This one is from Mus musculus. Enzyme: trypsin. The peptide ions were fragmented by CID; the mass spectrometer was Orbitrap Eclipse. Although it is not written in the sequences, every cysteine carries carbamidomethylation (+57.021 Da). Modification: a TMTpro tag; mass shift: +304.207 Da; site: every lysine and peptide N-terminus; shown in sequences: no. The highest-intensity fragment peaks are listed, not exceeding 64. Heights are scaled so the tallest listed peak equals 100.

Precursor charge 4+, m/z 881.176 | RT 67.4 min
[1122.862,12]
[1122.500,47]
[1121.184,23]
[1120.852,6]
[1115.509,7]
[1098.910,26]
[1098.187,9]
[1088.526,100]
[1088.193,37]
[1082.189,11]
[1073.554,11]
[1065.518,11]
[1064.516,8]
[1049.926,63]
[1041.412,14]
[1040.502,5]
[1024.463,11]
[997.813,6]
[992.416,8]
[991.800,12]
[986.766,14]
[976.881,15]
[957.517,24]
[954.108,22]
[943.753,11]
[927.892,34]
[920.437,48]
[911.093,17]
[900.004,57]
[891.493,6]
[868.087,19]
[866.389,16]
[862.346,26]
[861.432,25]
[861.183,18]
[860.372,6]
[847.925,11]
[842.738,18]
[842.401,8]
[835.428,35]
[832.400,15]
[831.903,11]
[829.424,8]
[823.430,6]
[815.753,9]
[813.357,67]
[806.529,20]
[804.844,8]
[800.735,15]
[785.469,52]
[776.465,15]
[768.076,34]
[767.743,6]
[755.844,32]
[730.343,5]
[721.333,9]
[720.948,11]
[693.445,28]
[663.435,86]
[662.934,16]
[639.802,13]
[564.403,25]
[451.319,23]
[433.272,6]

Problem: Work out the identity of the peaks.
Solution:
451.319 → y1
564.403 → y2
693.445 → y3
806.529 → y4
663.435 → y6++
720.948 → y7++
785.469 → y8++
900.004 → y10++
957.517 → y11++
800.735 → y14+++
868.087 → y16+++
730.343 → y19++++
433.272 → b1
920.437 → b6
1122.500 → b8
639.802 → b9++
721.333 → b10++
862.346 → b12++
976.881 → b14++
1098.910 → b16++
943.753 → b19+++
986.766 → b20+++
1024.463 → b21+++
776.465 → y8-H2O++
891.493 → y10-NH3++
1073.554 → y13-H3PO4++
755.844 → b11-H3PO4++
813.357 → b12-H3PO4++
927.892 → b14-H3PO4++
992.416 → b15-H3PO4++
1049.926 → b16-H3PO4++

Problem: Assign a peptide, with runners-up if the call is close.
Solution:
1. QNGSNDSDRYS[Phospho]DNDEDSKIELK, almost certain, 98%